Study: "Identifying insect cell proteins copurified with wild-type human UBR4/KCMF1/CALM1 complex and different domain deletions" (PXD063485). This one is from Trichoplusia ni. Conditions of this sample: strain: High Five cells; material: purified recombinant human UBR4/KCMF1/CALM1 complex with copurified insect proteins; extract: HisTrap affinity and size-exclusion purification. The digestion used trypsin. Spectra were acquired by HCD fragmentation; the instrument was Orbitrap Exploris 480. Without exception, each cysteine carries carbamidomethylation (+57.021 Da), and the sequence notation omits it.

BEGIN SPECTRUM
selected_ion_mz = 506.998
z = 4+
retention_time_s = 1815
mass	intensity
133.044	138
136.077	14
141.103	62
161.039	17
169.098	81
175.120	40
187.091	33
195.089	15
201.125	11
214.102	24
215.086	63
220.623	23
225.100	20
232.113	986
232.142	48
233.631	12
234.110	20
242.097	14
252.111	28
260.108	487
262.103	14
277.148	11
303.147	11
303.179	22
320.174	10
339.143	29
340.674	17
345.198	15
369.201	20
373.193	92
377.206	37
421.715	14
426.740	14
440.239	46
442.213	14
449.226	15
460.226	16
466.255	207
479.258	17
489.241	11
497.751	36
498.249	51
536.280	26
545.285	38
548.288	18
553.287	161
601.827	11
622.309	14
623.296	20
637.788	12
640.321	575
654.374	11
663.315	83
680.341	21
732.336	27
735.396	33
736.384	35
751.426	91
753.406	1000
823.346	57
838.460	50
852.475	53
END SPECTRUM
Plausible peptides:
  YRLDDCLGGHSPTIHQR (prob. 0.90)
Mods: only the fixed ones
Elemental formula: C85H133N29O27S
Theoretical neutral mass: 2023.9646 Da
Share of listed intensity explained: 14%
Precursor neutral mass: 2023.963 Da
Order not shown by the fragments: Y1-R2, L3-D4, G8-H10, T13-I14
Identified fragments: {"imm C(cam)": 133.044, "imm Y": 136.077, "y1": 175.120, "y3(2+)": 220.623, "b2-NH3": 303.147, "y2": 303.179, "b2": 320.174, "y3": 440.239, "y8-H2O(2+)": 479.258, "y10-H2O(2+)": 536.280, "y10(2+)": 545.285, "b4": 548.288, "y11(2+)": 601.827, "b11(2+)": 637.788, "y5": 654.374, "b5": 663.315, "y6": 751.426, "b6": 823.346, "y7": 838.460}